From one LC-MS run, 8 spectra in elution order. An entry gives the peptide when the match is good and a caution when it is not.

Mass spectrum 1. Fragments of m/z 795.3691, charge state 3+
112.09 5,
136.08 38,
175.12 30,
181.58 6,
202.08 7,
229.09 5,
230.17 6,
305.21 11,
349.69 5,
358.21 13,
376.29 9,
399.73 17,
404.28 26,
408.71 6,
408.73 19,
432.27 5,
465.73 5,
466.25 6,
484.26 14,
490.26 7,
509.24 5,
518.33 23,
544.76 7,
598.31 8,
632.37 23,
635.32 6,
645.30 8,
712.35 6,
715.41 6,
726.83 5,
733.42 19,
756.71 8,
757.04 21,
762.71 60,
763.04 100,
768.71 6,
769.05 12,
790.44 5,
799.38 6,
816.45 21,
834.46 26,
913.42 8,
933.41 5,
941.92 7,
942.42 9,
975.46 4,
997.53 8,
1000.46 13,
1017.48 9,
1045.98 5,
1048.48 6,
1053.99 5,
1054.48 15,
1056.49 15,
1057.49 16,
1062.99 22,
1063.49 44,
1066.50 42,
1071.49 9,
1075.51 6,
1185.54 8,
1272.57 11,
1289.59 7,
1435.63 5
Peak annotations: [(112.09, "R-NH3 immonium"), (136.08, "Y immonium"), (175.12, "y1"), (202.08, "internal SN"), (229.09, "internal NN"), (305.21, "cleaved tag"), (376.29, "a1"), (404.28, "b1"), (408.71, "y7-H3PO4 2+"), (432.27, "y3"), (465.73, "y8-H3PO4 2+"), (509.24, "y9-H3PO4 2+"), (518.33, "b2"), (544.76, "y10-H3PO4 2+"), (632.37, "b3"), (645.30, "y12-H3PO4 2+"), (715.41, "b4-H2O"), (726.83, "y13-H3PO4 2+"), (733.42, "b4"), (762.71, "parent-H3PO4 3+"), (763.04, "parent-H3PO4 3+ 13C"), (816.45, "b5-H2O"), (834.46, "b5"), (941.92, "y17-H3PO4 2+"), (942.42, "y17-H3PO4 2+ 13C"), (997.53, "b6"), (1017.48, "y9-H3PO4"), (1289.59, "y12-H3PO4")]
Assignment: (+304.21)-VNNTTYSNASNSNNS(+79.97)TRR
Posterior probability: 0.60
Runners-up: (+304.21)-VNNTTYSNASNS(+79.97)NNSTRR, 0.35
The site of the modification is ambiguous.

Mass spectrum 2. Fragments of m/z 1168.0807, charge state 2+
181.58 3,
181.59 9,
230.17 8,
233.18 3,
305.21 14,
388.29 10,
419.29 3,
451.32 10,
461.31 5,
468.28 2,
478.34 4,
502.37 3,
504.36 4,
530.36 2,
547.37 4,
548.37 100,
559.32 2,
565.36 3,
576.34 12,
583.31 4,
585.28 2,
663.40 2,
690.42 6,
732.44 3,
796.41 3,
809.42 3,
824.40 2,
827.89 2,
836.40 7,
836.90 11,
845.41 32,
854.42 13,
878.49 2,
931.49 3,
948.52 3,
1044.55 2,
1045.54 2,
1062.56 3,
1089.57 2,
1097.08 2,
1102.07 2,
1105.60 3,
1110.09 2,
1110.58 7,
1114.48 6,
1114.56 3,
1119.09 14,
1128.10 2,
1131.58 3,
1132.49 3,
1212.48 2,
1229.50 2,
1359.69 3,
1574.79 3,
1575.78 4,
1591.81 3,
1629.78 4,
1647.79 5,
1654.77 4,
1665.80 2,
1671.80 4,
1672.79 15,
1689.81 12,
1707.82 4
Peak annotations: [(305.21, "cleaved tag"), (451.32, "y1"), (461.31, "b1"), (530.36, "y2-H2O"), (548.37, "y2"), (559.32, "b2-NH3"), (576.34, "b2"), (663.40, "y3"), (732.44, "b3"), (845.41, "b12-H3PO4 2+"), (878.49, "y5"), (931.49, "b5-NH3"), (948.52, "b5"), (1044.55, "b6-H2O"), (1045.54, "b6-NH3"), (1062.56, "b6"), (1089.57, "y7-NH3"), (1119.09, "parent-H3PO4 2+"), (1131.58, "b7-H3PO4"), (1359.69, "b9-H3PO4"), (1574.79, "b11-H3PO4"), (1575.78, "b11-H3PO4 13C"), (1689.81, "b12-H3PO4")]
Assignment: (+304.21)-RDRSENS(+79.97)VENTDPK(+304.21)
Posterior probability: 0.99

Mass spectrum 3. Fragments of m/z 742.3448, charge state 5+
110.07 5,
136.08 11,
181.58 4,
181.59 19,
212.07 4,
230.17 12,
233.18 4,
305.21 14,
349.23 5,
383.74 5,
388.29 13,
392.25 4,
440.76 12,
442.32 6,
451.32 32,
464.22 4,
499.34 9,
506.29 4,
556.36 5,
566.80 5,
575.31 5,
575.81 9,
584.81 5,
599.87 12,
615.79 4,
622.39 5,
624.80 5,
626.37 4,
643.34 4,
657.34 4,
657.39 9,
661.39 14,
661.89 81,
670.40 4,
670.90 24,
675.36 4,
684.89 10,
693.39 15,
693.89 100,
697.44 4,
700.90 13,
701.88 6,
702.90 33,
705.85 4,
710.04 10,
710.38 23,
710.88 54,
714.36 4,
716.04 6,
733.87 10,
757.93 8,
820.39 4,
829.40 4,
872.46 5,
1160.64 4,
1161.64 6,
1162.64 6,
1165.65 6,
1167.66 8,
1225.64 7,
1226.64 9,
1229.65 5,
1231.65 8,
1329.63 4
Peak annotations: [(110.07, "H immonium"), (136.08, "Y immonium"), (305.21, "cleaved tag"), (349.23, "b3 2+"), (383.74, "b4-H3PO4 2+"), (440.76, "b5-H3PO4 2+"), (442.32, "y2 2+"), (451.32, "y1"), (499.34, "y3 2+"), (556.36, "y4 2+"), (599.87, "y5 2+"), (624.80, "b8-H3PO4 2+"), (657.39, "y6 2+"), (697.44, "b3"), (700.90, "y7 2+"), (757.93, "y8 2+")]
Assignment: (+304.21)-RVHS(+79.97)NSS(+79.97)NYNNNNNNNSDSNNK(+304.21)K(+304.21)
Posterior probability: 0.35
Runners-up: (+304.21)-RVHS(+79.97)NS(+79.97)SNYNNNNNNNSDSNNK(+304.21)K(+304.21), 0.30; (+304.21)-RVHS(+79.97)NSSNY(+79.97)NNNNNNNSDSNNK(+304.21)K(+304.21), 0.20
The site of the modification is ambiguous.

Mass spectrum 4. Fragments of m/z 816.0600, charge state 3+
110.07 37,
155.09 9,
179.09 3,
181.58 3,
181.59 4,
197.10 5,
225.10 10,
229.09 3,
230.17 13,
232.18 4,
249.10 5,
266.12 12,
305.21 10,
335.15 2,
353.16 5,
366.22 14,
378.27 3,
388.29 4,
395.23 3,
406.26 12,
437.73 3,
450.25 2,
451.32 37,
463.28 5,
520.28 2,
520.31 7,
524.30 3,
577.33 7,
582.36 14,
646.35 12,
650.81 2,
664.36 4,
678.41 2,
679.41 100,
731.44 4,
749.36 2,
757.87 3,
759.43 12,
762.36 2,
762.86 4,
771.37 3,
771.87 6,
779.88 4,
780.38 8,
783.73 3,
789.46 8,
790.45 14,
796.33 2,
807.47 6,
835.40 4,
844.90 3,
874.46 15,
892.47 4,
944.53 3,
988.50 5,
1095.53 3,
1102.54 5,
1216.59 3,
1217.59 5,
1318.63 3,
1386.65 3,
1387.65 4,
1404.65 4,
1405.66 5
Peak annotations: [(110.07, "H immonium"), (197.10, "internal SH-CO"), (225.10, "internal SH"), (229.09, "internal NN"), (266.12, "internal HQ"), (305.21, "cleaved tag"), (335.15, "internal SHQ-H2O"), (353.16, "internal SHQ"), (378.27, "a1"), (406.26, "b1"), (451.32, "y1"), (463.28, "b2"), (520.31, "b3"), (577.33, "b4"), (582.36, "y2"), (646.35, "b5-H3PO4"), (679.41, "y3"), (759.43, "b6-H3PO4"), (771.37, "b13-H3PO4 2+"), (789.46, "y4-H2O"), (790.45, "y4-NH3"), (807.47, "y4"), (835.40, "b14-H3PO4 2+"), (874.46, "b7-H3PO4"), (944.53, "y5"), (988.50, "b8-H3PO4"), (1102.54, "b9-H3PO4"), (1216.59, "b10-H3PO4")]
Assignment: (+304.21)-TGGGS(+79.97)LDNNNTSHQPMK(+304.21)
Posterior probability: 0.90

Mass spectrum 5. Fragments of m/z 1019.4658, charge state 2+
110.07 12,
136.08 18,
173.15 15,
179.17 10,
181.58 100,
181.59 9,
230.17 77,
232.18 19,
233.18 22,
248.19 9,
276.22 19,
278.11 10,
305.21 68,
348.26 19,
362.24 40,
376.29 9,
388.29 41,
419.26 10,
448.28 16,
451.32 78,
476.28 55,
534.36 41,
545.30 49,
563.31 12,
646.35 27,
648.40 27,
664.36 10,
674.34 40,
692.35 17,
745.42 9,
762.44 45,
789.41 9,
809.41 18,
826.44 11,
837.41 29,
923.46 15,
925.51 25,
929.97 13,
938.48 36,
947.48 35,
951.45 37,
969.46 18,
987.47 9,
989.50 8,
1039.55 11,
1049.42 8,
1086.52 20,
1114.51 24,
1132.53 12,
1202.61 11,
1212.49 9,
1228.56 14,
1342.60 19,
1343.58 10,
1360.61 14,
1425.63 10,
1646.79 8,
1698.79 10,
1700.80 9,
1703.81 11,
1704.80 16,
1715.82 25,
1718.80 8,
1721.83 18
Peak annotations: [(136.08, "Y immonium"), (305.21, "cleaved tag"), (362.24, "b1"), (448.28, "a2"), (451.32, "y1"), (476.28, "b2"), (534.36, "y2-CH4SO"), (545.30, "b3-H3PO4"), (648.40, "y3-CH4SO"), (674.34, "b4-H3PO4"), (762.44, "y4-CH4SO"), (809.41, "y4-NH3"), (826.44, "y4"), (837.41, "b5-H3PO4"), (925.51, "y5-CH4SO"), (951.45, "b6-H3PO4"), (987.47, "parent-CH4SO 2+"), (989.50, "y5"), (1039.55, "y6-CH4SO"), (1049.42, "b6"), (1086.52, "y6-NH3"), (1114.51, "b7-H3PO4"), (1202.61, "y7-CH4SO"), (1212.49, "b7"), (1228.56, "b8-H3PO4"), (1342.60, "b9-H3PO4")]
Assignment: (+304.21)-GNS(+79.97)EYNYNNM(+15.99)K(+304.21)
Posterior probability: 0.99

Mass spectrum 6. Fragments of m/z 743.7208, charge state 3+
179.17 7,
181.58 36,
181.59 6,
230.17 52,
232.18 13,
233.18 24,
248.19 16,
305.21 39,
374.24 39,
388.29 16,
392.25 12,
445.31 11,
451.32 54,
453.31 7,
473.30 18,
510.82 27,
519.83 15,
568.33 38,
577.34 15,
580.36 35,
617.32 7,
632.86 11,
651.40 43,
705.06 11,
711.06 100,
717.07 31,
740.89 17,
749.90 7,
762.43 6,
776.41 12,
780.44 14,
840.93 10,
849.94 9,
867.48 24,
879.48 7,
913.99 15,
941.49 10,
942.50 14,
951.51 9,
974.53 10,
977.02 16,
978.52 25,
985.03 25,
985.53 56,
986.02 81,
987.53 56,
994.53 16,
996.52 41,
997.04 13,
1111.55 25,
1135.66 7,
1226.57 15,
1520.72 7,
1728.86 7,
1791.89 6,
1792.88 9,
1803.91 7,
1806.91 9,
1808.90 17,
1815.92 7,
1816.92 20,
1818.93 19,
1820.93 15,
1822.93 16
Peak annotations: [(305.21, "cleaved tag"), (451.32, "y1"), (453.31, "b3-H3PO4 2+"), (473.30, "b2-H3PO4"), (510.82, "b4-H3PO4 2+"), (568.33, "b5-H3PO4 2+"), (580.36, "y2"), (617.32, "b5 2+"), (632.86, "b6-H3PO4 2+"), (651.40, "y3"), (711.06, "parent-H3PO4 3+"), (740.89, "b8-H3PO4 2+"), (762.43, "y4-H2O"), (776.41, "b9-H3PO4 2+"), (780.44, "y4"), (840.93, "b10-H3PO4 2+"), (867.48, "y5"), (879.48, "y10 2+"), (978.52, "y6-H2O"), (996.52, "y6"), (1111.55, "y7"), (1135.66, "b5-H3PO4"), (1226.57, "y8")]
Assignment: (+304.21)-S(+79.97)VK(+304.21)DDESEAEK(+304.21)
Posterior probability: 0.99

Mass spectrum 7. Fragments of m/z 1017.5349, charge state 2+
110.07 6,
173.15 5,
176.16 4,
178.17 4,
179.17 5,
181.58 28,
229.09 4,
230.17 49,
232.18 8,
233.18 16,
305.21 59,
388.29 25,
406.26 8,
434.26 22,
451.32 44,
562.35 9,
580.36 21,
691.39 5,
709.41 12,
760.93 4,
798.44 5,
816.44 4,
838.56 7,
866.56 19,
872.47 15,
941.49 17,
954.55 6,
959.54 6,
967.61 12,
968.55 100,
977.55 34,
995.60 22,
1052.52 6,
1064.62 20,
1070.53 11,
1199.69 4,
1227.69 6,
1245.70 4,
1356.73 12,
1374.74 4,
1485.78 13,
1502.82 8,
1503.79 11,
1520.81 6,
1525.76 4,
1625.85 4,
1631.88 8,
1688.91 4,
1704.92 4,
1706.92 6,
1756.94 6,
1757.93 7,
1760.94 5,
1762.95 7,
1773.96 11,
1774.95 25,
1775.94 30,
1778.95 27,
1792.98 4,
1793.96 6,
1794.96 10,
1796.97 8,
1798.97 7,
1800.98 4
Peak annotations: [(305.21, "cleaved tag"), (406.26, "a1"), (434.26, "b1"), (451.32, "y1"), (562.35, "y2-H2O"), (580.36, "y2"), (691.39, "y3-H2O"), (709.41, "y3"), (838.56, "a2"), (866.56, "b2"), (872.47, "y4"), (941.49, "y5-H3PO4"), (967.61, "a3"), (968.55, "parent-H3PO4 2+"), (995.60, "b3"), (1064.62, "b4-H3PO4"), (1070.53, "y6-H3PO4"), (1227.69, "b5-H3PO4"), (1356.73, "b6-H3PO4"), (1485.78, "b7-H3PO4")]
Assignment: (+304.21)-EK(+304.21)ES(+79.97)YEEK(+304.21)
Posterior probability: 0.99

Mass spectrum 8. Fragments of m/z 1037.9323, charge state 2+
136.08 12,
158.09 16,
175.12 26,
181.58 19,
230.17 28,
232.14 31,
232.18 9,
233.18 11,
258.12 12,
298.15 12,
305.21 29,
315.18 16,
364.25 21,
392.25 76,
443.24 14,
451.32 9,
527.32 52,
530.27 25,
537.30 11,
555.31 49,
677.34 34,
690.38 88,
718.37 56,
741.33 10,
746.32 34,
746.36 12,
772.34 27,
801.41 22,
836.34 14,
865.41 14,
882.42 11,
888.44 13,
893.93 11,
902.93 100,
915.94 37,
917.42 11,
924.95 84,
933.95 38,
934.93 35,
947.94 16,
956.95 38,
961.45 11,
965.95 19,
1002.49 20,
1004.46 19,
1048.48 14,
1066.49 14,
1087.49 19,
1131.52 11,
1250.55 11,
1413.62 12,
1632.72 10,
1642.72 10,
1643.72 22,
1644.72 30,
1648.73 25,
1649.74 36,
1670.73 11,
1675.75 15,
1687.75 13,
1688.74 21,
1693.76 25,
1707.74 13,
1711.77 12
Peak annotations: [(136.08, "Y immonium"), (158.09, "y1-NH3"), (175.12, "y1"), (232.14, "y2"), (305.21, "cleaved tag"), (315.18, "y3-CH4SO"), (364.25, "a1"), (392.25, "b1"), (443.24, "y4-CH4SO"), (527.32, "a2"), (530.27, "y5-CH4SO"), (537.30, "b2-H2O"), (555.31, "b2"), (677.34, "y6-CH4SO"), (690.38, "a3"), (718.37, "b3"), (741.33, "y6"), (801.41, "b4-CH4SO"), (865.41, "b4"), (888.44, "b5-CH4SO"), (1002.49, "b6-CH4SO"), (1048.48, "b6-H2O"), (1066.49, "b6")]
Assignment: (+304.21)-SYYM(+15.99)SNTS(+79.97)FSQM(+15.99)GR
Posterior probability: 0.75
Runners-up: (+304.21)-SYYM(+15.99)SNT(+79.97)SFSQM(+15.99)GR, 0.10; (+304.21)-SYYM(+15.99)S(+79.97)NTSFSQM(+15.99)GR, 0.10
The site of the modification is ambiguous.

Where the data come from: Sample: Plasmodium falciparum 3D7. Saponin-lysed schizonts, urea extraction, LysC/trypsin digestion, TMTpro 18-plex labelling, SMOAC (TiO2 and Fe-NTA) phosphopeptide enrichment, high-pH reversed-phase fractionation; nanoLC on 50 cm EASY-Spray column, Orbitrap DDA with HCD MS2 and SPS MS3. The protease used was trypsin. Peptides were fragmented with HCD and the spectra were recorded on Orbitrap Eclipse.